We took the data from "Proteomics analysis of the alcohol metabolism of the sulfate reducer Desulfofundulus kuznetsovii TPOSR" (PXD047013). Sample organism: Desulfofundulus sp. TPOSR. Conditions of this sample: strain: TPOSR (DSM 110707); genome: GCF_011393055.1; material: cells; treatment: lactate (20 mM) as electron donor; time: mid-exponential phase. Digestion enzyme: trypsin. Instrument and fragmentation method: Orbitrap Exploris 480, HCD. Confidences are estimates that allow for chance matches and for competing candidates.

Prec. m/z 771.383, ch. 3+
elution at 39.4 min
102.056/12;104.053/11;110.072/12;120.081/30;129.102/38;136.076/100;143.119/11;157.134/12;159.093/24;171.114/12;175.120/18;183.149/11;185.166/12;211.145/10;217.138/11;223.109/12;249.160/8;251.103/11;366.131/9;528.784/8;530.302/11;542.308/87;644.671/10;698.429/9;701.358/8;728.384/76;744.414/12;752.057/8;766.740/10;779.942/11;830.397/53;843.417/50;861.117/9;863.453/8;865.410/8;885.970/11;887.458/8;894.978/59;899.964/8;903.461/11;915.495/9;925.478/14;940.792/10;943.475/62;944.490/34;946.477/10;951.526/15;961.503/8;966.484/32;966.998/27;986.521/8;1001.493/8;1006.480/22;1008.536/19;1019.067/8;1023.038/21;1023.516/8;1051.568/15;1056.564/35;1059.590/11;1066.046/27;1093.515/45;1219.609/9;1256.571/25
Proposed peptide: GLSKDAEEILYSYDWPGNVR [confident, 99%]
Modified residues: none; Formula: C104H154N26O34; Intensity explained: 53%; Bond coverage: 11 of 19; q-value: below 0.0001; Source protein: PAS domain S-box-containing protein (SAMN02745219_00425, A0A1M6BKA0); Neutral mass: 2311.127 Da
Labelled peaks:
136.08 Imm-Y
542.31 y5
728.38 y6
943.48 b9
830.40 b8
843.42 y7
1093.52 y9
1056.56 b10
1256.57 y10
159.09 Imm-W
1006.48 y8
175.12 y1
925.48 b9-H2O
223.11 YS-CO internal
102.06 Imm-E
171.11 b2
143.12 a2
251.10 YS internal
366.13 SYD internal
701.36 b7
528.78 b10²⁺